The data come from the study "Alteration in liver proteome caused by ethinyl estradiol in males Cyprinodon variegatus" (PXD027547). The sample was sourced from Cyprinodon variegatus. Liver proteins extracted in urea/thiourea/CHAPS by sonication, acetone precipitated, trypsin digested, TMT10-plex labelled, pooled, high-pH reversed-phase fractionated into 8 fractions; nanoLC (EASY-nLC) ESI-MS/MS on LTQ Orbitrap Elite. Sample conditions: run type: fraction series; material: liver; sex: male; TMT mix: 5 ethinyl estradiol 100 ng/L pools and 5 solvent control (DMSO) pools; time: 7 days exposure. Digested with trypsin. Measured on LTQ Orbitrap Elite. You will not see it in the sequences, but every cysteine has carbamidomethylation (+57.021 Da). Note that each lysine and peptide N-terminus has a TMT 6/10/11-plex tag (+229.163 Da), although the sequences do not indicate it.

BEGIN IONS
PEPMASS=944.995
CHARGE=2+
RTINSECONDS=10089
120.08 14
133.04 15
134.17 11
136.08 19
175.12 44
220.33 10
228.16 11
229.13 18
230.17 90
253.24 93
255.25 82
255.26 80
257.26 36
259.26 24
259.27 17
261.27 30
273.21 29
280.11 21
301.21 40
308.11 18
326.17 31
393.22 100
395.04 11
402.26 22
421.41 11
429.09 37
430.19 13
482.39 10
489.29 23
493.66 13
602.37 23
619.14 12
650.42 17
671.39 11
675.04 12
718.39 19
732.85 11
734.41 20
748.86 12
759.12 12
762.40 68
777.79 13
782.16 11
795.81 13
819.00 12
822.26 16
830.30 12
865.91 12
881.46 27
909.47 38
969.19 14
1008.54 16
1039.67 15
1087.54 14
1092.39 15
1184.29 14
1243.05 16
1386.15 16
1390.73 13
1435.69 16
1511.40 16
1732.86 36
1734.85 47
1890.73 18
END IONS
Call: ATSLCFVYPLDFAR
Confidence: 0.99
PTMs: only the fixed ones | Chemical formula: C85[13C]4H134N19[15N]O23S | Theoretical neutral mass: 1887.9756 Da | Explained intensity: 41% | Order not fixed by the main ion series: P9-D11, F12-A13
Labelled peaks:
F immonium 120.08
C(cam) immonium 133.04
Y immonium 136.08
y1 175.12
y2-NH3 229.13
tag ion 230.17
a1 273.21
b1 301.21
int PLD 326.17
y3 393.22
b2 402.26
b3 489.29
b4 602.37
y6 718.39
a5 734.41
b5 762.40
y7 881.46
b6 909.47
b7 1008.54